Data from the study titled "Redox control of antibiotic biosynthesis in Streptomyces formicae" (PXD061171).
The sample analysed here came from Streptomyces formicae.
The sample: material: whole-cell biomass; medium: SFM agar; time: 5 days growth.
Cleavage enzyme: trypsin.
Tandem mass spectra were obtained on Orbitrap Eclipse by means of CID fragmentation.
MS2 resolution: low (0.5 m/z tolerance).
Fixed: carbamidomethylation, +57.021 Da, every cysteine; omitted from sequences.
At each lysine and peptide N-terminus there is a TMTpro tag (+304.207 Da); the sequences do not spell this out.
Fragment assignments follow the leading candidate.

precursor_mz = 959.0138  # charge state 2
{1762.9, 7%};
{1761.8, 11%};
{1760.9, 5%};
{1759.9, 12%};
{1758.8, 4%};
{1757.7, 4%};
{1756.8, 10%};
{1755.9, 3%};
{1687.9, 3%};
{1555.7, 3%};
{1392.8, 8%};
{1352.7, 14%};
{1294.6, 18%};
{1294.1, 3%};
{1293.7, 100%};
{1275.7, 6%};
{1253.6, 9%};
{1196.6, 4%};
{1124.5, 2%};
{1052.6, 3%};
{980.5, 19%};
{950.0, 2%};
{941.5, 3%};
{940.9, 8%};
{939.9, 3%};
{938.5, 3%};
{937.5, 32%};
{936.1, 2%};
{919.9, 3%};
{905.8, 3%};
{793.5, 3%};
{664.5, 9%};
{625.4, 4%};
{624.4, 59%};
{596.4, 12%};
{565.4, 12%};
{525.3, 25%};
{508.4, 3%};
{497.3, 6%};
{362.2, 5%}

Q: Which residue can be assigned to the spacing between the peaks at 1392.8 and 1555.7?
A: The match is tyrosine (Y): gap 162.9, residue mass 163.1.

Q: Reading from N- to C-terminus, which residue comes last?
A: Lysine, written K.

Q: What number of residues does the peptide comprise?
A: The peptide is 14 residues long.

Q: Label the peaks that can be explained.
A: b1 = 362.2, a2 = 497.3, y2 = 508.4, b2 = 525.3, y3 = 565.4, a3 = 596.4, b3 = 624.4, b3 M+1 = 625.4, y4 = 664.5, y5 = 793.5, y7 = 937.5, y7 M+1 = 938.5, prec-H2O^2 = 950.0, b7 = 980.5, y8 = 1052.6, b9 = 1124.5, y10 = 1196.6, b10 = 1253.6, y11-H2O = 1275.7, y11 = 1293.7, b11 = 1352.7, y12 = 1392.8, y13 = 1555.7

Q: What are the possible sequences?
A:
* GYVPGSDGSEVGGK [99%]

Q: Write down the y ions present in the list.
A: y2, y3, y4, y5, y7, y8, y10, y11, y12 and y13.